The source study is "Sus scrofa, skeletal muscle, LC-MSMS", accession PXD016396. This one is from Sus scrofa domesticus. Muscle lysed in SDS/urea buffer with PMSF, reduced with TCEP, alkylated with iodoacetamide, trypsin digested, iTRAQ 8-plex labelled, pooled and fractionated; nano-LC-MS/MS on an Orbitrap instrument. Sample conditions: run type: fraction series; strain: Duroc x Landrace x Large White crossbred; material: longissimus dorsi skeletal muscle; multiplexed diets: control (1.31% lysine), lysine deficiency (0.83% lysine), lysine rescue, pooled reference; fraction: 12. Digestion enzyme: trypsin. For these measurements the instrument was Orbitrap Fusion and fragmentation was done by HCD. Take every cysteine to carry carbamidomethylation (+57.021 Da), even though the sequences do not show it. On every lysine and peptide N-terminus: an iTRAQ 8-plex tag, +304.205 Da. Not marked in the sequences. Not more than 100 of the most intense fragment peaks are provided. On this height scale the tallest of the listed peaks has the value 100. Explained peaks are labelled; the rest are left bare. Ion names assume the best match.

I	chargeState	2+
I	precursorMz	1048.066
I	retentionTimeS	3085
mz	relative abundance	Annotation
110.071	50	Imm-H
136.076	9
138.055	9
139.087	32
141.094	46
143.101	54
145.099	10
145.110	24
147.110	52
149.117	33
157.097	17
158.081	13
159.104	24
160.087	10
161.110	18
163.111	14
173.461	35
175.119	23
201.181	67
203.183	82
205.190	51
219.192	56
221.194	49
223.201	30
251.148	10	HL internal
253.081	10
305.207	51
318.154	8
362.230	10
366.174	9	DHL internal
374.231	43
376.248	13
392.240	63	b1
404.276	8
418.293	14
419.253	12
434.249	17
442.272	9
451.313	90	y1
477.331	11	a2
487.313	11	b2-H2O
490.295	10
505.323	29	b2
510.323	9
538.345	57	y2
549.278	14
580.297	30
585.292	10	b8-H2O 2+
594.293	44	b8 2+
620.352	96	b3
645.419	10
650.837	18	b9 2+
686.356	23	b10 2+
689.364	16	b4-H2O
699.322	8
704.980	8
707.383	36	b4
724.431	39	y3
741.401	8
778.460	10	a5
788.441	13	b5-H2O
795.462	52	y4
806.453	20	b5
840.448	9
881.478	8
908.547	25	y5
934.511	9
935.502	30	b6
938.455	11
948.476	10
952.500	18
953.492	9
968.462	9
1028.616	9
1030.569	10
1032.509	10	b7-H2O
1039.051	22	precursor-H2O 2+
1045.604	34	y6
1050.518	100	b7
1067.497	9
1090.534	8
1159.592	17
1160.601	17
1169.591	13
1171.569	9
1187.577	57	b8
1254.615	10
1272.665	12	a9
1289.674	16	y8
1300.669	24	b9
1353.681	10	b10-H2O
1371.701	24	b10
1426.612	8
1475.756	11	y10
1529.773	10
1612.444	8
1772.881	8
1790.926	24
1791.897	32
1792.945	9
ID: SIDSVEDHLAWSK
Posterior probability: 0.99
Runners-up: none in contention
Mods: only the fixed ones
Chemical formula: C79[13C]14H147N23[15N]2O29
Backbone bonds with an ion: 12 of 12
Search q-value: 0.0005
Cleavage: one end was not made by the enzyme